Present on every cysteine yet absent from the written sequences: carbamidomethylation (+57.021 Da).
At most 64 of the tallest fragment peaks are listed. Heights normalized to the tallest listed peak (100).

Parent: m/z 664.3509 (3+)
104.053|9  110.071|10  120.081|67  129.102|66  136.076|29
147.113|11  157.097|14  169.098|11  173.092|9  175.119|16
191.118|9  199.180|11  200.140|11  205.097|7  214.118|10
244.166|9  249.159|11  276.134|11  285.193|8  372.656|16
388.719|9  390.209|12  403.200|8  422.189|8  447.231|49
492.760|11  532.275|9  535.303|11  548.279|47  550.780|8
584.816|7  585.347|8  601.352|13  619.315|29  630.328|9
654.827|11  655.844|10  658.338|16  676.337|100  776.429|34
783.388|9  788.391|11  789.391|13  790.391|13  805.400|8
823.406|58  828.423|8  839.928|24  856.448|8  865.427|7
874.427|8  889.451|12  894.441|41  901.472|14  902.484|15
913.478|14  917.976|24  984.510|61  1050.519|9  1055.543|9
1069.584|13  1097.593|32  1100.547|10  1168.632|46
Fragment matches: 175.119 is y_1; 390.209 is y_4; 447.231 is y_5; 548.279 is y_6; 619.315 is y_7; 676.337 is y_8; 823.406 is y_9; 894.441 is y_10; 783.388 is y_16^2; 839.928 is y_17^2; 917.976 is y_19^2; 157.097 is b_2; 214.118 is b_3; 913.478 is b_9; 984.510 is b_10; 492.760 is b_10^2; 1097.593 is b_11; 1168.632 is b_12; 584.816 is b_12^2; 805.400 is y_9-H2O; 403.200 is y_9-H2O^2; 129.102 is a_2; 658.338 is parent-H2O^3; 173.092 is internal-AT; 205.097 is internal-FG; 276.134 is internal-AFG; 120.081 is immonium F
Best match: GVGVLSREDAIAFGATGGTGR
How sure: confident
Modified residues: none
Monoisotopic mass: 1990.0232 Da
Error: +3.8 ppm
Bond coverage: 14 of 20
Protein: NADH-quinone oxidoreductase subunit C/D (nuoC, A0A139LF02)
Protein positions: 366-386
Stretches of unproven order: G1-V2, S6-D9, G18-G20

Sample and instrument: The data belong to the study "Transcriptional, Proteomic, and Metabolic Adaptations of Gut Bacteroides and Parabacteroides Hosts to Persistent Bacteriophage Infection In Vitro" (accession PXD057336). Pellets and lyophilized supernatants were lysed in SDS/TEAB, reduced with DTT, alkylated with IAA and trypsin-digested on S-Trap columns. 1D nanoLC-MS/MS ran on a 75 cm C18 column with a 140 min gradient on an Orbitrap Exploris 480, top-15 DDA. Digestion was done with trypsin. The instrument in this experiment was Orbitrap Exploris 480; ions were fragmented by HCD.